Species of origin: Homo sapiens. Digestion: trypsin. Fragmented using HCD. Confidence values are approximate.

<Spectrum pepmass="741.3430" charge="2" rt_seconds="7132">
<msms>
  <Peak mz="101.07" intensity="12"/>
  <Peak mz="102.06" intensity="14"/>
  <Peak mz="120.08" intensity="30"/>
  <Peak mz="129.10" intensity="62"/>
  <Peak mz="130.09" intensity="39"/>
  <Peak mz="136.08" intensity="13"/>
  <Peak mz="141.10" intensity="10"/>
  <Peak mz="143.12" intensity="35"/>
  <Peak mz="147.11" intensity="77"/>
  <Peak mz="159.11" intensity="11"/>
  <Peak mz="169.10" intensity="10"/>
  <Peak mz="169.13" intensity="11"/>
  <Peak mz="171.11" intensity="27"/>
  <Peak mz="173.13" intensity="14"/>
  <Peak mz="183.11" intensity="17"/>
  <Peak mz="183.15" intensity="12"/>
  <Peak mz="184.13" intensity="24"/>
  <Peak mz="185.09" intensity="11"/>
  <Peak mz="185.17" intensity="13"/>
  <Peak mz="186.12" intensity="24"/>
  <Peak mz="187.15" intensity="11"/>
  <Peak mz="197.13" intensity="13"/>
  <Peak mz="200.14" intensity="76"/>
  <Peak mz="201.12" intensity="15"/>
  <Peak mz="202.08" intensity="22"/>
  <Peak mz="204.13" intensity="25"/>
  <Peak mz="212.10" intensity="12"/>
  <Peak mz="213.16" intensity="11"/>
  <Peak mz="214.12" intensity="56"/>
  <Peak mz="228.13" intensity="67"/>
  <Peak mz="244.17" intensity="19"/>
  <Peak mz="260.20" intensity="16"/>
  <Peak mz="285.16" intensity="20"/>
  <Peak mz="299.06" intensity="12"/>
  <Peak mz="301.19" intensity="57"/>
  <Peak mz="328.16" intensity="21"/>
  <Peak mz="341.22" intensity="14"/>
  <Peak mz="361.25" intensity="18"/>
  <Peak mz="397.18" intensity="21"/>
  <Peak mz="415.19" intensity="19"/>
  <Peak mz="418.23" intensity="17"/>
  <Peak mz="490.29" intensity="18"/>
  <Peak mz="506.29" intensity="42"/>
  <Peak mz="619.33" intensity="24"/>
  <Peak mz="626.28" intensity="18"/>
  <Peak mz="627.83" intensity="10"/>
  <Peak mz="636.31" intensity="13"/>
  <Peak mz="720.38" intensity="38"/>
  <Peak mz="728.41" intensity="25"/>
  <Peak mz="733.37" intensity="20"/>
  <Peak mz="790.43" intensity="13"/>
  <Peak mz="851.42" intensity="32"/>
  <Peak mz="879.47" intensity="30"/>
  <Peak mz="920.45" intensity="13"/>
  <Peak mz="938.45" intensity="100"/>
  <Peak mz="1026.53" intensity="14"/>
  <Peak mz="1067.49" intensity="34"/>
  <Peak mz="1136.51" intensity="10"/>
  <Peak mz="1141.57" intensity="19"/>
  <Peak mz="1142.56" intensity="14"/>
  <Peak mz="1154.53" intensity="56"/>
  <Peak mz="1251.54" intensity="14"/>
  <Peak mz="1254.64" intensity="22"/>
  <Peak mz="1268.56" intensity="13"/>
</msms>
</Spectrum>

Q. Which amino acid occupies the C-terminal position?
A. Lysine, i.e. K.

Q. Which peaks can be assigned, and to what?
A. 938.45 y8, 147.11 y1, 200.14 int(LN-CO), 228.13 int(LN), 129.10 y1-H2O, 214.12 b2, 1154.53 y10, 130.09 y1-NH3, 720.38 y6, 1067.49 y9, 851.42 y7, 619.33 y5, 186.12 a2, 202.08 int(NS), 397.18 b4-H2O, 328.16 b3, 415.19 b4, 361.25 y3, 490.29 y4, 626.28 y11-NH3²⁺, 260.20 y2, 102.06 E immonium, 1251.54 y11-NH3, 1268.56 y11, 920.45 y8-H2O, 1136.51 y10-H2O

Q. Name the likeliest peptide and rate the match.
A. [+43.0058]-GLNSESMTEETLK [0.99]